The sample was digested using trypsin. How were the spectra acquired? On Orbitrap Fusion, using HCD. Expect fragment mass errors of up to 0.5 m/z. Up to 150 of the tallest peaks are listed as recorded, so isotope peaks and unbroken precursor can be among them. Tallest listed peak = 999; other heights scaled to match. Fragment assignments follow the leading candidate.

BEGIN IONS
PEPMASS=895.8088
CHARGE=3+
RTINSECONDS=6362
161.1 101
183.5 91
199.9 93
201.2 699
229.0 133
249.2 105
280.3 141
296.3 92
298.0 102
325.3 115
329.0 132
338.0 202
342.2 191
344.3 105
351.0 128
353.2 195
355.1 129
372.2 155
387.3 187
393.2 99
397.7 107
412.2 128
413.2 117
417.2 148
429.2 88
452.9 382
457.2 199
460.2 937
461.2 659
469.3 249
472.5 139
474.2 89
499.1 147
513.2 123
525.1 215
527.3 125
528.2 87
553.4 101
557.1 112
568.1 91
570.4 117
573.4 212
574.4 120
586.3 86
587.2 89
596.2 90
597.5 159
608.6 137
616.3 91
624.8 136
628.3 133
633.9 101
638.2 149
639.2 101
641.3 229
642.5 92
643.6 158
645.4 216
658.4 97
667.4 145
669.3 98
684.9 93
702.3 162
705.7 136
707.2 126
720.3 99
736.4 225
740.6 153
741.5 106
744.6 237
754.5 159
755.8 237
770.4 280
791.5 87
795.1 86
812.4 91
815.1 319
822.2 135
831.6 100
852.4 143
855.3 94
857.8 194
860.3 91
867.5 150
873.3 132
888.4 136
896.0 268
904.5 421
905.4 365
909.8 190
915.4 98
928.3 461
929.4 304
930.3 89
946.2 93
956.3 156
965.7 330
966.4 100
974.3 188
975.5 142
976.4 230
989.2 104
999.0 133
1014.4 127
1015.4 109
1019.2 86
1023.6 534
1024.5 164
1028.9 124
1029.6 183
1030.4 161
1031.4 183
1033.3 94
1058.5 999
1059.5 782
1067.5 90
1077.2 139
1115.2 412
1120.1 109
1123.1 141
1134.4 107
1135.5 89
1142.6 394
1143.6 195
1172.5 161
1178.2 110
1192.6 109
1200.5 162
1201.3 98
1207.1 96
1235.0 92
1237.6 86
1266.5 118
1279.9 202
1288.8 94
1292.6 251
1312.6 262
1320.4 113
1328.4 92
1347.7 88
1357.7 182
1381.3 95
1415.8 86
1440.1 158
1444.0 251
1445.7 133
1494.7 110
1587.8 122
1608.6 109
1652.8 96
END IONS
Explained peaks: y5 = 645.4 | y6 = 702.3 | y8 = 928.3 | y9 = 1029.6 | y10 = 1142.6 | y12 = 1312.6 | y14²⁺ = 795.1 | y17²⁺ = 965.7 | y19²⁺ = 1058.5 | y20²⁺ = 1115.2 | b2 = 229.0 | b4 = 457.2 | b6 = 641.3 | b9-H2O = 966.4 | a2 = 201.2 | b6 isotope = 642.5 | y8 isotope = 929.4 | y10 isotope = 1143.6
Candidate: DINNIADDLLFEGLLTPEGTQIRK
Reliability: confident
Other contenders: none in contention
Mods: none | Formula: C118H193N31O40 | Calculated monoisotopic mass: 2684.4021 Da | Explained intensity: 21% | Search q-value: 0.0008 | Measured neutral mass: 2684.405 Da